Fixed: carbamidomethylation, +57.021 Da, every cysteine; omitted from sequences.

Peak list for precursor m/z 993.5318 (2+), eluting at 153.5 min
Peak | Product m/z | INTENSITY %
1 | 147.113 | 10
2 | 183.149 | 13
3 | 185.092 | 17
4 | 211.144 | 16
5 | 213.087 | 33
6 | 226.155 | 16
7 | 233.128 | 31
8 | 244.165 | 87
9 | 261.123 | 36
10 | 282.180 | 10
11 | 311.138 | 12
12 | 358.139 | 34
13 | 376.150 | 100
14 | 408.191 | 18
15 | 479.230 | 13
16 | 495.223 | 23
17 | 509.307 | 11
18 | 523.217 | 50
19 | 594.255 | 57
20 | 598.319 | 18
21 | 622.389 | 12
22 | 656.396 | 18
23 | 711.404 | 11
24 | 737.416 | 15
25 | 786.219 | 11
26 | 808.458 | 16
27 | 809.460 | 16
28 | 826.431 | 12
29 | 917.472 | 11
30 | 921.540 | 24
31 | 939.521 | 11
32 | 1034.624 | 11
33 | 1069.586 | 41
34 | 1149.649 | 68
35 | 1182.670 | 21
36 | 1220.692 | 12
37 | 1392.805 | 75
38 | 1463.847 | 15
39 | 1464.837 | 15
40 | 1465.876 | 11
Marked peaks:
147.113: y1
183.149: internal PI-28
185.092: a2
211.144: internal PI
213.087: b2
226.155: y2-18
233.128: internal PY-28
244.165: y2
261.123: internal PY
282.180: internal API
311.138: internal YF
358.139: b3-18
376.150: b3
408.191: internal PYF
479.230: internal PYFA
495.223: a4
509.307: internal PILGQ
523.217: b4
594.255: b5
622.389: internal PILGQL
656.396: y6
917.472: b8
1069.586: y10
1182.670: y11
1392.805: y13
1463.847: y14
Assignment: DPYFAPILGQLDAILDPK (confidence 0.99)
Mods: none
Error: -1.0 ppm
Backbone bonds with an ion: 9 of 17
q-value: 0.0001
Taxon: Sparus aurata
Neutral mass: 1985.049 Da
Order not fixed by the main ion series: D1-P2, P6-I7, G9-D12, A13-D16

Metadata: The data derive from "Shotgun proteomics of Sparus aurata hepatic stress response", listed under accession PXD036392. The sample was prepared from Sparus aurata. The sample: material: liver; trial: net handling; time: 45 days. The digest was prepared with trypsin. The mass spectrometer was Q Exactive.